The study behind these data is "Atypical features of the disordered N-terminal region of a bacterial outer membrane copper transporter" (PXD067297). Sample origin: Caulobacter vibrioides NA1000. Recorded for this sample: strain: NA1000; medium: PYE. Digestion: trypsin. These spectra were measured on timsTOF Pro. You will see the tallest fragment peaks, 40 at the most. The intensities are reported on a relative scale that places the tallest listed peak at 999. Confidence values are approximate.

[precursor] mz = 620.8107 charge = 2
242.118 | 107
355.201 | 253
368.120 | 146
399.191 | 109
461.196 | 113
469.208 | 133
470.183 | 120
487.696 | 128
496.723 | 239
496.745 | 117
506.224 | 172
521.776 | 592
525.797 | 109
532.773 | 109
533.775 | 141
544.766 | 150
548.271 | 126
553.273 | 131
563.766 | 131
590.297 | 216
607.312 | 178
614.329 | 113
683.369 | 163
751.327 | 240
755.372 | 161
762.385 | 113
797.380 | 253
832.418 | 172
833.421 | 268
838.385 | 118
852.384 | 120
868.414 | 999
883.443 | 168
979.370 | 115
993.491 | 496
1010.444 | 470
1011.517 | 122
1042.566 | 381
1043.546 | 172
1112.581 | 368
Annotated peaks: [(242.118, "b3-18"), (355.201, "b4-18"), (368.120, "DDH internal"), (399.191, "y7(2+)"), (496.723, "b10-18(2+)"), (532.773, "y10-18(2+)"), (553.273, "b11-18(2+)"), (797.380, "y7"), (868.414, "y8"), (1010.444, "b10")]
Likeliest peptide: ASTIADDHAQIV
Estimated probability: 0.90
Lower-ranked matches: none
Modifications: none | Monoisotopic mass: 1239.6095 Da | Precursor mass error: -2.2 ppm | Share of listed intensity explained: 33% | Bonds covered: 3 of 11 | Residues the ladder does not order: A1-I4, D6-Q10, I11-V12